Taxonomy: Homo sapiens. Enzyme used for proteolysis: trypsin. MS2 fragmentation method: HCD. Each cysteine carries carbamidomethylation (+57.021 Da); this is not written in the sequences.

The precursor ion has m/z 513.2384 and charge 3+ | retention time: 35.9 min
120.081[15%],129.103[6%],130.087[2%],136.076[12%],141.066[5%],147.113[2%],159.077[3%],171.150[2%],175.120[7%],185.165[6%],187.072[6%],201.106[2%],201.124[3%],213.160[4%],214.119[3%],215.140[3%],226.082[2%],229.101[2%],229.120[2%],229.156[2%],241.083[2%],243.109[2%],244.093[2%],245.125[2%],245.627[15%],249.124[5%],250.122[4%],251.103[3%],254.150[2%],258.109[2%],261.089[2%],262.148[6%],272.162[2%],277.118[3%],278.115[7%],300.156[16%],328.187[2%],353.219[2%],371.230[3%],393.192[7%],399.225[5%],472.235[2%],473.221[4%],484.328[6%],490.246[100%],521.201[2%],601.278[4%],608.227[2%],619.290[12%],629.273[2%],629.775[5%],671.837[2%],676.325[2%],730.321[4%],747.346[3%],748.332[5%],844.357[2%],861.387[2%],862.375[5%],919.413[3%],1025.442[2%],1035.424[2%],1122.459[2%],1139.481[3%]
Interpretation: ADIVNYNQ(+0.98)EPMSR
Posterior probability: 60%
Other candidates: ADIVNYN(+0.98)QEPMSR, probability 40%
The peaks do not settle the modification site.
Peak annotations (first sequence): imm(Y) = 136.076, a2 = 159.077, y1 = 175.120, int IV-CO = 185.165, b2 = 187.072, int PM-CO = 201.106, int DI-CO = 201.124, int IV = 213.160, int VN = 214.119, int PM = 229.101, int DI = 229.120, int NQ(+0.98) = 244.093, y2-NH3 = 245.125, y4^2+ = 245.627, int NY-CO = 250.122, a3 = 272.162, int NY = 278.115, b3 = 300.156, int DIV = 328.187, a4 = 371.230, y3 = 393.192, b4 = 399.225, y4-H2O = 472.235, y4-NH3 = 473.221, y4 = 490.246, int NYNQ(+0.98) = 521.201, y5-H2O = 601.278, y5 = 619.290, y6-H2O = 730.321, y6 = 748.332, y7-H2O = 844.357, y7 = 862.375, b8 = 919.413, y8 = 1025.442, y9-NH3 = 1122.459, y9 = 1139.481